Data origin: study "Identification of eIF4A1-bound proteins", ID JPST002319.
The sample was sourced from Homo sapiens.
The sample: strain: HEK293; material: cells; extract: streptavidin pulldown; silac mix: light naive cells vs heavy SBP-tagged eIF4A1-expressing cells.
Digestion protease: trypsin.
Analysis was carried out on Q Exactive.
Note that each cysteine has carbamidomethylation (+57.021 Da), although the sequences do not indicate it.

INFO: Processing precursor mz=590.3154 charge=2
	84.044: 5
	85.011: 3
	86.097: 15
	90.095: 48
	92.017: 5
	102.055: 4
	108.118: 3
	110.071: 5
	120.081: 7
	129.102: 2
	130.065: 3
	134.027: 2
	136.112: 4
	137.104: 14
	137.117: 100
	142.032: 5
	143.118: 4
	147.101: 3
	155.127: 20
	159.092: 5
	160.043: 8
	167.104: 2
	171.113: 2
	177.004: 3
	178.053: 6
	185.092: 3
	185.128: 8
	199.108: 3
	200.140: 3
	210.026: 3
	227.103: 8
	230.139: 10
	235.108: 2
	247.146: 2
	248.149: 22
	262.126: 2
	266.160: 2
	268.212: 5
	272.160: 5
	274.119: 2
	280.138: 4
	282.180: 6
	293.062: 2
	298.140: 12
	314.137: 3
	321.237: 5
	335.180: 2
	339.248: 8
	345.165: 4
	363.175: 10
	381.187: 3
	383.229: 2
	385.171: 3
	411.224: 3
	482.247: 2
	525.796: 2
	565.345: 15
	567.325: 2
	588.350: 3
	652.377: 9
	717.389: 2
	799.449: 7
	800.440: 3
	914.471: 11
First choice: EK[Label:13C(6)15N(2)]DFSPEALK[Label:13C(6)15N(2)] (prob. 99%)
Modified residues: a heavy SILAC label on K2 and a heavy SILAC label on K10 | Formula: C40[13C]12H82N8[15N]4O18 | Theoretical neutral mass: 1178.6154 Da | Error: +0.7 ppm | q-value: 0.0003 | Protein's organism: Homo sapiens
What each peak is:
84.044 → imm. E-H2O
86.097 → imm. L/I
102.055 → a1
120.081 → imm. F
137.117 → y1-H2O
155.127 → y1
248.149 → b2-H2O
266.160 → b2
268.212 → y2
298.140 → int PEA
314.137 → int SPE
321.237 → y3-H2O
339.248 → y3
363.175 → b3-H2O
381.187 → b3
385.171 → int SPEA
411.224 → int PEAL
525.796 → y9++
565.345 → y5
652.377 → y6
799.449 → y7
914.471 → y8